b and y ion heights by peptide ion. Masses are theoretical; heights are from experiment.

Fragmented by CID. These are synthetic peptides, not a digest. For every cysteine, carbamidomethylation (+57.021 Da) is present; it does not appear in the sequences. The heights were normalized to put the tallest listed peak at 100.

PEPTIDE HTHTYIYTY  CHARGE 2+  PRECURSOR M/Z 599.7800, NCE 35
182.081(4) (y1)
239.114(2) (b2)
283.129(30) (y2)
320.646(1) (b5²⁺)
377.188(7) (b6²⁺)
446.192(16) (y3)
458.719(27) (b7²⁺)
477.220(3) (b4)
509.243(100) (b8²⁺)
559.276(5) (y4)
640.284(9) (b5)
722.340(1) (y5)
753.368(46) (b6)
916.431(47) (b7)
1017.479(6) (b8)

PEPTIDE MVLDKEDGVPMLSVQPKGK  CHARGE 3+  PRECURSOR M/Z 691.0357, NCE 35
204.134(1) (y2)
231.116(4) (b2)
328.708(2) (y6²⁺)
332.229(1) (y3)
344.200(2) (b3)
358.686(1) (b6²⁺)
372.224(3) (y7²⁺)
429.282(28) (y4)
444.710(2) (b8²⁺)
459.227(4) (b4)
494.244(5) (b9²⁺)
542.771(100) (b10²⁺)
557.341(9) (y5)
587.322(4) (b5)
592.347(5) (y11²⁺)
608.291(5) (b11²⁺)
620.858(6) (y12²⁺)
656.409(26) (y6)
664.833(6) (b12²⁺)
678.371(4) (y13²⁺)
708.349(3) (b13²⁺)
716.365(2) (b6)
743.441(53) (y7)
806.940(17) (y15²⁺)
821.913(6) (b15²⁺)
831.392(6) (b7)
856.525(32) (y8)
864.453(13) (y16²⁺)
870.439(2) (b16²⁺)
888.413(9) (b8)
920.995(44) (y17²⁺)
934.486(4) (b17²⁺)
962.997(5) (b18²⁺)
970.530(12) (y18²⁺)
987.482(82) (b9)
1084.534(22) (b10)
1215.575(6) (b11)
1328.659(2) (b12)

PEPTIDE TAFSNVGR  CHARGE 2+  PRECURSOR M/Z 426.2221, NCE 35
173.092(27) (b2)
232.140(6) (y2)
320.160(10) (b3)
331.209(10) (y3)
340.180(47) (y6²⁺)
375.698(2) (y7²⁺)
407.193(3) (b4)
445.252(9) (y4)
521.235(2) (b5)
532.284(33) (y5)
620.304(2) (b6)
679.352(100) (y6)
750.389(1) (y7)